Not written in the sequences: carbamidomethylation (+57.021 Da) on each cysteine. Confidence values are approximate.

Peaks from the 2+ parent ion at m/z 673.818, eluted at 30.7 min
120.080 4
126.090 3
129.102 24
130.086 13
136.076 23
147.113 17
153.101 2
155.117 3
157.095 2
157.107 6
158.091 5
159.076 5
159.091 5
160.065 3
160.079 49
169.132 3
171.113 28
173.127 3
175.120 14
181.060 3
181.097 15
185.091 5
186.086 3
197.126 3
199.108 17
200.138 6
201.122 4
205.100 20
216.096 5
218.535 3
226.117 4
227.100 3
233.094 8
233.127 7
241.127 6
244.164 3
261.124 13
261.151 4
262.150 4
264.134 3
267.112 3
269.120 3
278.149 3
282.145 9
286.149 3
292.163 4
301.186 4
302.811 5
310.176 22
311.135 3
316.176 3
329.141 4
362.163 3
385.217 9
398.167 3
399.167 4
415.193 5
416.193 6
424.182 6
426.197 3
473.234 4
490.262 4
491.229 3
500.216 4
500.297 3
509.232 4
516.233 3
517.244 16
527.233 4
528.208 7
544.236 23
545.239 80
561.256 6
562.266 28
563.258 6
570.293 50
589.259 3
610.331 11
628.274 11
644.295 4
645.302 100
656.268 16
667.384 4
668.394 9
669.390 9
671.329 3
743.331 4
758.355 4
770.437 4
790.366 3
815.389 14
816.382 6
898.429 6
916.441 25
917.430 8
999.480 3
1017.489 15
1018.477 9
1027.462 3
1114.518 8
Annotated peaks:
* 147.113 = y1 +K
* 310.176 = y2 +Y
* 473.234 = y3 +Y
* 570.293 = y4 +P
* 671.329 = y5 +T
* 815.389 = y7 +GS
* 916.441 = y8 +T
* 1017.489 = y9 +T
* 233.094 = b2 +MT
* 589.259 = b6
* 129.102 = y1-H2O
* 130.086 = y1-NH3
* 292.163 = y2-H2O
* 898.429 = y8-H2O
* 999.480 = y9-H2O
* 205.100 = a2
* 136.076 = immonium Y
Peptide: MTPTTGSTPYYK
Assignment confidence: very high
Molecular formula: C60H91N13O20S | Matched intensity: 26% | Bond coverage: 10 of 11 | Organism: Proteus mirabilis | Observed mass: 1345.621 Da | Residues whose order the peaks leave open: M1-T2

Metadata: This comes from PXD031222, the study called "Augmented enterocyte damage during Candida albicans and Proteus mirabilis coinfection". The study covers Candida albicans and Proteus mirabilis HI4320. The enzyme used for digestion was trypsin. Mass spectrometer: Q Exactive HF.